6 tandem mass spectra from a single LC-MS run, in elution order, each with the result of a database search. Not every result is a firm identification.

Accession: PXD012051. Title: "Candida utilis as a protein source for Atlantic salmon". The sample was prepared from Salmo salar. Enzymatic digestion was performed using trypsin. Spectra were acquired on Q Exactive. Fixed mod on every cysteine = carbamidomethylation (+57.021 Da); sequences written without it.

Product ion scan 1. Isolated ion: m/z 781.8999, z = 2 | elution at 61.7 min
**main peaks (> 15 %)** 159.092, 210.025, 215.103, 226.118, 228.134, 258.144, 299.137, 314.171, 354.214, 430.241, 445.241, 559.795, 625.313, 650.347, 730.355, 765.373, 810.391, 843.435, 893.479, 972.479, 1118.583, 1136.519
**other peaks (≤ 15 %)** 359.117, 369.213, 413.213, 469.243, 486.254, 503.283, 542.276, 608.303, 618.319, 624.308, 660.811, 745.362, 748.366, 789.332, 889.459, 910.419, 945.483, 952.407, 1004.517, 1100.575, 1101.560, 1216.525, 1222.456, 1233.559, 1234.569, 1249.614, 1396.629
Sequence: VDVMPQKDFNLEK
Est. probability: 99%
Fragment ions: b_2 215.103; int(PQ) 226.118; int(NL) 228.134; y_2-H2O 258.144; b_3 314.171; int(PQK) 354.214; int(PQKD) 469.243; y_4-NH3 486.254; y_4 503.283; y_9++ 559.795; y_10++ 625.313; y_5 650.347; int(PQKDFN) 730.355; y_6 765.373; y_7 893.479; y_8-NH3 1004.517; y_9-H2O 1100.575; y_9-NH3 1101.560; y_9 1118.583; y_10 1249.614

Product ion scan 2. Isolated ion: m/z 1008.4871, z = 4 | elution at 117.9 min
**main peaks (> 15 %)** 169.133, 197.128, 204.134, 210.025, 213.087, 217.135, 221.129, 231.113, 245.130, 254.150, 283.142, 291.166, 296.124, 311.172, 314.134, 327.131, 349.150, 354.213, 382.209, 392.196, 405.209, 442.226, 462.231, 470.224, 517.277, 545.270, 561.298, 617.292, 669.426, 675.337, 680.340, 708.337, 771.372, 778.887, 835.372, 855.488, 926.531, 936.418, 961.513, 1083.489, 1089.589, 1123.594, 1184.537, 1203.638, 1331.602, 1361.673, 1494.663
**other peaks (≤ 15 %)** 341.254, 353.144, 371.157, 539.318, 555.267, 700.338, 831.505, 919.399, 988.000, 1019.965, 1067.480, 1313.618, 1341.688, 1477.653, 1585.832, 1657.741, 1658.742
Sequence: KVITNIGEAYNPDTGVFTAPVGGAYYFTFTCNVGNSGK picked at isotope +1
Est. probability: 98%
Fragment ions: int(PV-CO) 169.133; int(PV) 197.128; y_2 204.134; int(PD) 213.087; int(PVG) 254.150; y_3 291.166; int(PDT-H2O) 296.124; int(PVGG) 311.172; int(PDT) 314.134; int(YY) 327.131; b_3 341.254; int(AYN) 349.150; int(PDTG) 371.157; int(PVGGA) 382.209; y_4 405.209; y_5 462.231; int(PDTGV) 470.224; b_5-NH3 539.318; int(PVGGAY) 545.270; y_6 561.298; int(PDTGVF) 617.292; b_6 669.426; y_7 675.337; b_15-NH3++ 778.887; y_8 835.372; b_8 855.488; y_9-NH3 919.399; b_9 926.531; y_9 936.418; b_19-NH3++ 988.000; y_19++ 1019.965; y_10 1083.489; b_10 1089.589; y_11 1184.537; b_11 1203.638; y_12 1331.602; y_13-NH3 1477.653; y_13 1494.663; y_14 1657.741; y_14 M+1 1658.742

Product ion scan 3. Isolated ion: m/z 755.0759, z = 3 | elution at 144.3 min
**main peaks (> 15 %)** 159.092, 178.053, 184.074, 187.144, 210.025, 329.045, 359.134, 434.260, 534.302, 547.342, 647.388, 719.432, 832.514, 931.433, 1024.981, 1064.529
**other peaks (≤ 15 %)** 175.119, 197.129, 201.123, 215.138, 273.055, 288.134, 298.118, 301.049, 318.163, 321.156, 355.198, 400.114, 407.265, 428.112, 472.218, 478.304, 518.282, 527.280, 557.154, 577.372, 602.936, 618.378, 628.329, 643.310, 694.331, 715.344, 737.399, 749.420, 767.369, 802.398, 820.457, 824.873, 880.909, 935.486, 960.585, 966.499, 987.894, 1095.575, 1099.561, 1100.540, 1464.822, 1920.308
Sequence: N(-nh3)NFLKDSITTWQITAISLSK
Est. probability: 20%
Runners-up: NN(-nh3)FLKDSITTWQITAISLSK (confidence 20%)
These differ only in where the modification sits.
Fragment ions under the best match: immonium W 159.092; a_2 184.074; b_3 359.134; y_4 434.260; b_4 472.218; y_5 547.342; y_6 618.378; b_11-H2O++ 643.310; b_6 715.344; y_7 719.432; y_8 832.514; y_9 960.585; b_10-H2O 1099.561; b_10-NH3 1100.540

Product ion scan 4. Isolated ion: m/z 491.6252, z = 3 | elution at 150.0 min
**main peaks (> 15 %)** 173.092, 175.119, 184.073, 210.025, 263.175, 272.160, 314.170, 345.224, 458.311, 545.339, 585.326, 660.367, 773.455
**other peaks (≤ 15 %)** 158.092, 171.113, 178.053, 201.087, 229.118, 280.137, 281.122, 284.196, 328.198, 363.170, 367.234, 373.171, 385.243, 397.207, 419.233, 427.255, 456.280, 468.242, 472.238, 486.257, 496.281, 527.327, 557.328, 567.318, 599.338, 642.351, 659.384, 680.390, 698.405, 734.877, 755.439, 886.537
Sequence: RMTPVLIREVTR picked at isotope +2
Est. probability: 30%
Runners-up: LLASTTVSLNLVNK (confidence 10%)
Different peptides fit this precursor.
Fragment ions under the best match: y_1-NH3 158.092; y_1 175.119; b_4-H2O 468.242; b_4 486.257; b_5-H2O 567.318; b_5 585.326; y_5 660.367; b_6-H2O 680.390; b_6 698.405; y_6-H2O 755.439; y_6 773.455; y_7 886.537

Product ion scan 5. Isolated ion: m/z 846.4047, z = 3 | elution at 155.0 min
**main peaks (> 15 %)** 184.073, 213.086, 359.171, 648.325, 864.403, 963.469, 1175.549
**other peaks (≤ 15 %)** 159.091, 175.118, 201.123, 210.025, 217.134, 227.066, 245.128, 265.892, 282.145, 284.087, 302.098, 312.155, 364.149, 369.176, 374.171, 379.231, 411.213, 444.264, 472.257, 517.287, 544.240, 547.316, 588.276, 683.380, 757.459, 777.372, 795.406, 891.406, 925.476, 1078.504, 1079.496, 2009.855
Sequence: EDGIFTDIPFNIPDVSEMGVWR
Est. probability: 90%
Fragment ions: immonium W 159.091; y_1 175.118; int(PD) 213.086; int(PF-CO) 217.134; b_2-H2O 227.066; int(PF) 245.128; b_3-H2O 284.087; b_3 302.098; int(PDV) 312.155; int(PFN) 359.171; int(FTD) 364.149; int(IPFN) 472.257; y_4 517.287; b_5-H2O 544.240; y_10++ 588.276; y_5 648.325; y_6 777.372; y_7 864.403; b_8 891.406; y_8 963.469; y_9 1078.504; y_10 1175.549

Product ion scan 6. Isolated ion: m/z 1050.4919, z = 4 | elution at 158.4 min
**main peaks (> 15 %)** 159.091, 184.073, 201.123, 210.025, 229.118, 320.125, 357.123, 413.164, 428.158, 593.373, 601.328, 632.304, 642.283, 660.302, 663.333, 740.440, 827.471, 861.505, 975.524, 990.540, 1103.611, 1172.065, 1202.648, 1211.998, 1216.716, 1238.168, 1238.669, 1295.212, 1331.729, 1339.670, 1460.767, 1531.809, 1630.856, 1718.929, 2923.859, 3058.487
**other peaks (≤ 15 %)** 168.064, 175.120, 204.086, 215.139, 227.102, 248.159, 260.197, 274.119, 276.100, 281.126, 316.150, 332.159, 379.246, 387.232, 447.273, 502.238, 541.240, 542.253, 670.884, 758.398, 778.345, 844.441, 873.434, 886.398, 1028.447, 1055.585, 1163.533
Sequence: DIWSGTPEGEFVSMGVYSSSNSYSVAEDLIYSFPVHIK picked at isotope +1
Est. probability: 70%
Runners-up: DIWSGTPEGEFVSMGVYSSSN(deam)SYSVAEDLIYSFPVHIK (confidence 20%)
A deamidated peptide is hard to tell from a heavier isotope of the unmodified one.
Fragment ions under the best match: immonium W 159.091; a_2 201.123; int(PE) 227.102; b_2 229.118; y_2 260.197; int(WS) 274.119; int(SMG) 276.100; int(SFP) 332.159; y_3-H2O 379.246; int(PEGE) 413.164; int(PVHI) 447.273; b_4 502.238; b_5-H2O 541.240; y_5 593.373; a_6 632.304; b_6-H2O 642.283; b_6 660.302; y_6 740.440; y_7 827.471; b_8 886.398; y_8 990.540; y_9 1103.611; y_21++ 1172.065; y_10 1216.716; y_11 1331.729; y_12 1460.767; y_13 1531.809; y_14 1630.856